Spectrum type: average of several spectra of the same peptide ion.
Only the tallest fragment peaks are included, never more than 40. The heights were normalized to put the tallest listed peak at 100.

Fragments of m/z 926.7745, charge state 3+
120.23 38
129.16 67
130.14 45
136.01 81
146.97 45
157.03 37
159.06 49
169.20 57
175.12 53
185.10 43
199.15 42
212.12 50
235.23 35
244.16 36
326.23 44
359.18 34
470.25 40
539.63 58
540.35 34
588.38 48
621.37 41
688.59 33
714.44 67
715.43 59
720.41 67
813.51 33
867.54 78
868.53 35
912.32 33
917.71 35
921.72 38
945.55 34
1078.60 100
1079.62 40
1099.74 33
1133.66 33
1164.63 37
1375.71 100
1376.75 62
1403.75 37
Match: PSLEGHVFPNPVEPNGYMVMLC[Carbamidomethyl]YK, probability 99%
Formula: C126H188N30O35S3 | Calculated monoisotopic mass: 2777.3016 Da | Intensity explained: 52% | Stretches of unproven order: P1-S2, L3-H6, P9-N10, V12-E13, P14-N15, G16-M18, M20-L21, C22-K24
Assigned peaks: 120.23 (immonium F), 129.16 (y1-H2O), 136.01 (immonium Y), 185.10 (b2), 470.25 (y3), 588.38 (b11 2+), 621.37 (b6), 688.59 (y11 2+), 714.44 (y5), 720.41 (b7), 813.51 (y6), 867.54 (b8), 868.53 (b8 isotope), 1078.60 (b10), 1164.63 (y9), 1375.71 (y11), 1376.75 (y11 isotope), 1403.75 (b13)

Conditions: The origin of the sample is Zea mays. Fragmentation was done with HCD. Expect fragment mass errors of up to 0.5 m/z.